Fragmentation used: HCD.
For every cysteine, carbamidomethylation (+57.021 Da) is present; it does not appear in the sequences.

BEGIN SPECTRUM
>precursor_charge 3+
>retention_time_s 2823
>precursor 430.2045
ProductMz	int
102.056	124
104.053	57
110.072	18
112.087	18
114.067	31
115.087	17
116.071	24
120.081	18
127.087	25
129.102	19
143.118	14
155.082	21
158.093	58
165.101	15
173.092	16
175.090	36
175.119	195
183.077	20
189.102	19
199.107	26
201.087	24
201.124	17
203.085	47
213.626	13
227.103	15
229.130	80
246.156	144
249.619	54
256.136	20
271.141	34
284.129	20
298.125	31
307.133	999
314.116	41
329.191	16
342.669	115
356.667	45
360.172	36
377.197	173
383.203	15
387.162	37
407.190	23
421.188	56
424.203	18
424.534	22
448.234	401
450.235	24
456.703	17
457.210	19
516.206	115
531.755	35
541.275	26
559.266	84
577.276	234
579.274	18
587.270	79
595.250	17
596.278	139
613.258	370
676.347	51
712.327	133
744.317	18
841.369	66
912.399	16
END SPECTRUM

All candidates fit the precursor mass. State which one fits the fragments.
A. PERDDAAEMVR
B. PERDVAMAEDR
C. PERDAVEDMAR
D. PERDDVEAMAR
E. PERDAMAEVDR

D

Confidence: 0.99
Interpreted peaks:
307.133: b5 2+
448.234: y4
613.258: b5
577.276: y5
175.119: y1
377.197: y3
246.156: y2
596.278: y10 2+
712.327: b6
102.056: E immonium
516.206: int ERDD
559.266: y5-H2O
229.130: y2-NH3
587.270: y10-H2O 2+
841.369: b7
158.093: y1-NH3
104.053: M immonium
421.188: b7 2+
249.619: b4 2+
676.347: y6
203.085: int AM
356.667: b6 2+
387.162: int RDD
175.090: int AM-CO
360.172: y3-NH3
531.755: y9 2+
298.125: b5-H2O 2+
199.107: a2
201.087: int EA
424.534: p-H2O 3+ iso1
183.077: int EA-H2O
189.102: y3 2+
112.087: R-NH3 immonium
424.203: p-H2O 3+
456.703: b8 2+
595.250: b5-H2O
912.399: b8
173.092: int EA-CO
383.203: b3
227.103: b2